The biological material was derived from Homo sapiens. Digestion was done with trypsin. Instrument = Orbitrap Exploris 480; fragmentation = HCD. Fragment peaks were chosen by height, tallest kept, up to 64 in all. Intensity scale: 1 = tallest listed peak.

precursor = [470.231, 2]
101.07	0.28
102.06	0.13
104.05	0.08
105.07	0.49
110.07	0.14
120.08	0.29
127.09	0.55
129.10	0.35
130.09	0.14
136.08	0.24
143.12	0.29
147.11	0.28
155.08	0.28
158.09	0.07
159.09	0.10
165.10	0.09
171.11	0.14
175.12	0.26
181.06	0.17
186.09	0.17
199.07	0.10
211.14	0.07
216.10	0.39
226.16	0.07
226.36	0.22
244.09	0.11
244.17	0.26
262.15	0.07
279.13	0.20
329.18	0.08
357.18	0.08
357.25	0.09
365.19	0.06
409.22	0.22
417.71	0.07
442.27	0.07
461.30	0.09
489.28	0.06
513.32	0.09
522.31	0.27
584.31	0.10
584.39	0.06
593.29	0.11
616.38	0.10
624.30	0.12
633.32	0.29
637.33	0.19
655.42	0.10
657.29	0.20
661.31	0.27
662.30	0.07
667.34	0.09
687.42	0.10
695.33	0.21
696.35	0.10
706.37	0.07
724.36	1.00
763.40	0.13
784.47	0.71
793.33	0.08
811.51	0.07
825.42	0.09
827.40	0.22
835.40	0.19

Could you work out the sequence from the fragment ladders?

The neutral mass of the precursor (m/z 470.231, 2+) is 938.447 Da.

y series | from C-terminus | start H2O + H+ (19.018):
y1 175.12: +156.10 = R
y2 262.15: +87.03 = S
y3 409.22: +147.07 = F
y4 522.31: +113.09 = L/I
y5 637.33: +115.02 = D
y6 724.36: +87.03 = S
The whole peptide (MH+) lies 215.09 above the last y ion, matching a gap that could be N + T, or Q + S

Reading, N- to C-terminus: {215.09}SDLFSR (unresolved stretches are given as masses). L stands for leucine or isoleucine, which have the same mass.

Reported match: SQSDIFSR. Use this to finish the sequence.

215.09: SQ, 215.091 by calculation
The whole peptide comes to 938.446 Da, against 938.447 measured.

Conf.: very strong, 99%
Peak assignments: 724.36 [y6]; 216.10 [b2]; 120.08 [immonium F]; 101.07 [immonium Q]; 522.31 [y4]; 175.12 [y1]; 409.22 [y3]; 835.40 [y7-NH3]; 637.33 [y5]; 199.07 [b2-NH3]; 158.09 [y1-NH3]; 417.71 [y7-H2O^2]; 262.15 [y2]